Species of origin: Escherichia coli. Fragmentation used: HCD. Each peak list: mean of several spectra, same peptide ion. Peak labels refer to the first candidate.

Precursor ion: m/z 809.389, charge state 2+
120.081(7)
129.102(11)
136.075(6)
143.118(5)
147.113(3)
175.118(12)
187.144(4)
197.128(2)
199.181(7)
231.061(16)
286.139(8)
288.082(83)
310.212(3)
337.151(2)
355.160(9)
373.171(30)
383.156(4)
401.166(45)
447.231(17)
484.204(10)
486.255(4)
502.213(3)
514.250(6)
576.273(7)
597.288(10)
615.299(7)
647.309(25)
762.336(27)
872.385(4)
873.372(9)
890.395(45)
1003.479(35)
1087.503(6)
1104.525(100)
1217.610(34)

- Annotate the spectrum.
  175.12 -> y(1) | 231.06 -> b(2) | 286.14 -> int(DGL) | 288.08 -> b(3) | 373.17 -> a(4) | 383.16 -> b(4)-H2O | 401.17 -> b(4) | 447.23 -> y(4) | 486.26 -> a(5) | 514.25 -> b(5) | 576.27 -> y(5) | 597.29 -> b(6)-H2O | 615.30 -> b(6) | 647.31 -> y(6) | 762.34 -> y(7) | 872.39 -> y(8)-H2O | 873.37 -> y(8)-NH3 | 890.40 -> y(8) | 1003.48 -> y(9) | 1087.50 -> y(10)-NH3 | 1104.53 -> y(10) | 1217.61 -> y(11)

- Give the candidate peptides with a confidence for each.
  {"DDGLITLQDAEGNTR": "99%"}

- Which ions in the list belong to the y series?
  y1, y4, y5, y6, y7, y8, y9, y10 and y11.

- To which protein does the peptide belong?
  Multifunctional conjugation protein TraI (traI, P14565), residues 1303 to 1317.

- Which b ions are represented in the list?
  b2, b3, b4, b5 and b6.